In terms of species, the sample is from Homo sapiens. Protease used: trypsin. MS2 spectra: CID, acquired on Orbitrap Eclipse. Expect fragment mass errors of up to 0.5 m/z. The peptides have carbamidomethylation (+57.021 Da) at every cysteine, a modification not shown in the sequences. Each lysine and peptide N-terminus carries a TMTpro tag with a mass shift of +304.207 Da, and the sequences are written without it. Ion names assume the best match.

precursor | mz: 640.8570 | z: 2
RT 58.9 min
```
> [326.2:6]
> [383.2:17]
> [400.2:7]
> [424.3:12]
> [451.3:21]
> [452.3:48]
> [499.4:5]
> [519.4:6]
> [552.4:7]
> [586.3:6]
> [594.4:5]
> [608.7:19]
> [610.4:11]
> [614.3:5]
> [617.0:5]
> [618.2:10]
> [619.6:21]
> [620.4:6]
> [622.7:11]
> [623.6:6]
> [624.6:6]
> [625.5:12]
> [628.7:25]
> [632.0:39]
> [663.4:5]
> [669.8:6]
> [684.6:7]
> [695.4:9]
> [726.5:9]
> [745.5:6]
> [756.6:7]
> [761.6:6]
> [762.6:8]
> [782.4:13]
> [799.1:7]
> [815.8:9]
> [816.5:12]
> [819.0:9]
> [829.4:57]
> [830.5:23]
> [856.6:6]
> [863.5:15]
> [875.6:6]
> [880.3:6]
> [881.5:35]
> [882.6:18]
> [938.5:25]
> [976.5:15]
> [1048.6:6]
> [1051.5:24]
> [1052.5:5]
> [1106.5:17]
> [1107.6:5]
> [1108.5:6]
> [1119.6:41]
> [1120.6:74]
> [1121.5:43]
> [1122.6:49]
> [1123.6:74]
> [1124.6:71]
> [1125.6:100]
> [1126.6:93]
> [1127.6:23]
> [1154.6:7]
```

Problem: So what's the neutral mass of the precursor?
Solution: Result 1279.699 Da; calc: (m/z − 1.00728) × 2.

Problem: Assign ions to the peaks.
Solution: 400.2 y4, 499.4 y5 +V, 586.3 y6 +S, 829.4 y8 +WG, 452.3 b1 +F, 695.4 b3 +WG, 782.4 b4 +S, 881.5 b5 +V, 938.5 b6 +G, 1106.5 b8 +PA, 326.2 y3-NH3, 383.2 y4-NH3, 863.5 b5-H2O, 424.3 a1, 610.4 a2, 632.0 prec-H2O(2+), 830.5 y8 iso1, 882.6 b5 iso1, 1107.6 b8 iso1

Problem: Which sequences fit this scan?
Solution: FWGSVGPAR 0.99

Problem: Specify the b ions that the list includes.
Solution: b1, b3, b4, b5, b6 and b8.